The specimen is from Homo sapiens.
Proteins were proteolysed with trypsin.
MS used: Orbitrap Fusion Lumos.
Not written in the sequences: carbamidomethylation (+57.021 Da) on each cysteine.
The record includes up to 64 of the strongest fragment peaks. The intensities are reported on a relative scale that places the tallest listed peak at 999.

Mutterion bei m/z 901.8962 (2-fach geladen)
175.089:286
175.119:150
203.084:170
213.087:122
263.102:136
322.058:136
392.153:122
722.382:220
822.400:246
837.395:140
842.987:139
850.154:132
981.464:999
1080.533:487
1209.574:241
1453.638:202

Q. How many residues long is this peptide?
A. 16 amino acid residues.

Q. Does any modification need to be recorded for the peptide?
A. No, nothing to report.

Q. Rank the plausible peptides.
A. {"MAFDEEVGSDSAELFR": 0.99}

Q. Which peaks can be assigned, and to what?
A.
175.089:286 a2
175.119:150 y1
203.084:170 b2
213.087:122 unknown
263.102:136 internal-FD
322.058:136 unknown
392.153:122 unknown
722.382:220 y6
822.400:246 unknown
837.395:140 unknown
842.987:139 unknown
850.154:132 unknown
981.464:999 y9
1080.533:487 y10
1209.574:241 y11
1453.638:202 y13

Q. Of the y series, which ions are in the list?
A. y1, y6, y9, y10, y11 and y13.